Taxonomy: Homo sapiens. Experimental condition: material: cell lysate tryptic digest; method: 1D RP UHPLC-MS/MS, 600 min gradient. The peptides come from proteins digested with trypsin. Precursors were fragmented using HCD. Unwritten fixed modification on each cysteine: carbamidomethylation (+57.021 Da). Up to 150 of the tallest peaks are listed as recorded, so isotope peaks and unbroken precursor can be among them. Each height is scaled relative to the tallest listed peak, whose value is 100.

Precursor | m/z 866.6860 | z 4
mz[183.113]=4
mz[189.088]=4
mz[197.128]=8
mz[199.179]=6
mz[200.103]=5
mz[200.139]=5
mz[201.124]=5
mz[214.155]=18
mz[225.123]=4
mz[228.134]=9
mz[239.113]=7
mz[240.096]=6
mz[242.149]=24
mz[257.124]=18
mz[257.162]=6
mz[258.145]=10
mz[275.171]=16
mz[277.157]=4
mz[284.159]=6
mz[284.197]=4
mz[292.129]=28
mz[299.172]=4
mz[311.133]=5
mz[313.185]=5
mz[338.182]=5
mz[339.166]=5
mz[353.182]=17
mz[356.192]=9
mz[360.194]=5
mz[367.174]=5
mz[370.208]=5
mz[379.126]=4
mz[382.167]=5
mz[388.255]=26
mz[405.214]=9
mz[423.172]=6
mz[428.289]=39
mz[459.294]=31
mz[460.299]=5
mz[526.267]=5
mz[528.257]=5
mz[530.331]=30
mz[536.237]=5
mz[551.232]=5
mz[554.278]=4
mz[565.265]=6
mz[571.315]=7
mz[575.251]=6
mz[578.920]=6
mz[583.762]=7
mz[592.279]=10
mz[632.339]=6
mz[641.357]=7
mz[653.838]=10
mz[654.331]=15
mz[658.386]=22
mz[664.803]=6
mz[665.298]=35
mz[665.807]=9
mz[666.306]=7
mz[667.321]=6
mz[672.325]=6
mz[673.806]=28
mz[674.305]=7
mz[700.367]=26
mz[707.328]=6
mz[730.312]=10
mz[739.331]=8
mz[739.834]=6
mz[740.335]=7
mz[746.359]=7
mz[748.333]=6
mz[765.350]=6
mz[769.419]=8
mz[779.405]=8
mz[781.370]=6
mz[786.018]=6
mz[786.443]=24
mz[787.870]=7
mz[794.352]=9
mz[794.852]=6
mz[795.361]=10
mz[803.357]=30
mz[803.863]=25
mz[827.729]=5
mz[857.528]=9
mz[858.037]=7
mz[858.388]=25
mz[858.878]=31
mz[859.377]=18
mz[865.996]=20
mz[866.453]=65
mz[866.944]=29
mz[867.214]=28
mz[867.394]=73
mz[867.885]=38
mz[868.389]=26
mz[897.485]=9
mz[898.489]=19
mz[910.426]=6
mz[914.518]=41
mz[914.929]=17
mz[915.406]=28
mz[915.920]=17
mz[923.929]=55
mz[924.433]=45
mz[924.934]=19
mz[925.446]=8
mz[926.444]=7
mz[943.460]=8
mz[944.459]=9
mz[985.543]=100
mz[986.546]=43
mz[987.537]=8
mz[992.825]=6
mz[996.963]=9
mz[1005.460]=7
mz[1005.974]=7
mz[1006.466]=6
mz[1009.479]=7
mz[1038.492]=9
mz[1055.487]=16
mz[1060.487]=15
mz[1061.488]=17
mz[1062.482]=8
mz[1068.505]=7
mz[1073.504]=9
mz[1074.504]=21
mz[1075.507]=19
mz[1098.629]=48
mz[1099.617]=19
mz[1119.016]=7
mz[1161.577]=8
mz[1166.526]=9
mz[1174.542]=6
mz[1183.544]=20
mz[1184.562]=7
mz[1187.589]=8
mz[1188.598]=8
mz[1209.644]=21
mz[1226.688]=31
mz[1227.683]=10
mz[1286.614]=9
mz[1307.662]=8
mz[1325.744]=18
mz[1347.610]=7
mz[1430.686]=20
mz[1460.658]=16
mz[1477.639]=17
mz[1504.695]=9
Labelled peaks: y2 +QK = 275.171, y3 +L = 388.255, y4 +A = 459.294, y5 +A = 530.331, y6 +Q = 658.386, y7 +Q = 786.443, y8 +Q = 914.518, y9 +A = 985.543, y10 +L = 1098.629, y11 +Q = 1226.688, y12 +V = 1325.744, b2 +QL = 242.149, b3 +Q = 370.208, b8 = 1055.487, b8++ = 528.257, b9 +Q = 1183.544, b9++ = 592.279, b10++ +Y = 673.806, b11 +M = 1477.639, b11++ = 739.331, b12++ +Q = 803.357, b14++ +QL = 923.929, b15++ +Y = 1005.460, b17++ +QV = 1119.016, y2-H2O = 257.162, y2-NH3 = 258.145, y6-NH3 = 641.357, y7-NH3 = 769.419, y8-NH3 = 897.485, y11-NH3 = 1209.644, b2-NH3 = 225.123, b3-NH3 = 353.182, b6-H2O = 746.359, b9-NH3 = 1166.526, b9-NH3++ = 583.762, b10-H2O++ = 664.803, b10-NH3++ = 665.298, b11-H2O++ = 730.312, b12-H2O++ = 794.352, b13-H2O++ = 858.388, b13-NH3++ = 858.878, b14-H2O++ = 914.929, b14-NH3++ = 915.406, b15-NH3++ = 996.963, b16-H2O++ = 1060.487, b18-NH3++ = 1174.542, a2 = 214.155, AQ internal = 200.103, QV-CO internal = 200.139, QV internal = 228.134, QQ internal = 257.124, YQ internal = 292.129, QLA internal = 313.185, QVQ internal = 356.192, QLY internal = 405.214, QYM internal = 423.172, QQYM internal = 551.232, y4 iso1 = 460.299, b10++ iso1 = 674.305, b11++ iso1 = 739.834, b11++ iso2 = 740.335, b12-H2O++ iso1 = 794.852, b12-H2O++ iso2 = 795.361, b12++ iso1 = 803.863, b13-NH3++ iso1 = 859.377, y8-NH3 iso1 = 898.489, b14++ iso1 = 924.433, b14++ iso2 = 924.934, y9 iso1 = 986.546, y11 iso1 = 1227.683
Likeliest peptide: QLQEQHYQQYMQQLYQVQLAQQQAALQK with an M+1 precursor (prob. 85%)
Elemental formula: C152H236N44O47S
Explained intensity: 58%
From protein: Golgi resident protein GCP60 (ACBD3, Q9H3P7)
Protein positions: 279-306
Protein's organism: Homo sapiens